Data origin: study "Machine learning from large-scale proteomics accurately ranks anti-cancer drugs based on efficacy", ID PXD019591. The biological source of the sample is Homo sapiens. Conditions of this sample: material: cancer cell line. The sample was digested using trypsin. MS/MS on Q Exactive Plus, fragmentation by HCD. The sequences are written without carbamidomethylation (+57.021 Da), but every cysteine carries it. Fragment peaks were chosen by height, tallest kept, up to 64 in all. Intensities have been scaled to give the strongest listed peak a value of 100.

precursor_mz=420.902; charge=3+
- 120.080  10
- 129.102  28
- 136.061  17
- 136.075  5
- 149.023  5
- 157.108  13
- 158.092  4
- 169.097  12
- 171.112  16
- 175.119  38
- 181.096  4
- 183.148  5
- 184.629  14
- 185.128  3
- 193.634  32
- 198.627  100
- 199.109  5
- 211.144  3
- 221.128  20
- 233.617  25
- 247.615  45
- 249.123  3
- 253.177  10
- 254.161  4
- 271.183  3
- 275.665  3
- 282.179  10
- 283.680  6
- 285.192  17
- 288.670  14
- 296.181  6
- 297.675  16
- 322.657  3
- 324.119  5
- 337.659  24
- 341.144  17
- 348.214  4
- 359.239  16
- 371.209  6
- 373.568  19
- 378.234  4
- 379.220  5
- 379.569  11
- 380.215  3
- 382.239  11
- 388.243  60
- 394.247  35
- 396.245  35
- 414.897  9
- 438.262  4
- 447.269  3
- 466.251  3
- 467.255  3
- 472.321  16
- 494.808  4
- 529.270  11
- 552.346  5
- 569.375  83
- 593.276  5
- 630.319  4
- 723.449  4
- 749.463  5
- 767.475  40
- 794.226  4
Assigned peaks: 175.119 y1 +R, 359.239 y3 +AL, 472.321 y4 +L, 569.375 y5 +P, 285.192 y5²⁺, 767.475 y7 +PT, 157.108 b2²⁺ +RR, 247.615 b3²⁺ +T[Phospho], 158.092 y1-NH3, 552.346 y5-NH3, 749.463 y7-H2O, 296.181 b2-NH3, 396.245 b3-H3PO4, 198.627 b3-H3PO4²⁺, 297.675 b5-H3PO4²⁺, 337.659 b5-H2O²⁺, 438.262 b8-H3PO4²⁺, 494.808 b9-H3PO4²⁺, 388.243 p-H3PO4³⁺, 414.897 p-H2O³⁺, 171.112 internal PT-CO, 181.096 internal PT-H2O, 183.148 internal PL-CO, 185.128 internal LA, 199.109 internal PT, 211.144 internal PL, 282.179 internal PLA
Best candidate: RRT[Phospho]PTPLALR
How sure: 99%
Close rivals: n/a
Mods: phosphorylation on T3
Calculated monoisotopic mass: 1259.6864 Da
Matched intensity: 61%
Cleavages seen: 6 of 9
Protein: Ankyrin-1 (ANK1, P16157)
Position in protein: 1376-1385
Species: Homo sapiens
Precursor neutral mass: 1259.684 Da
Order taken from the database: P4-T5, A8-L9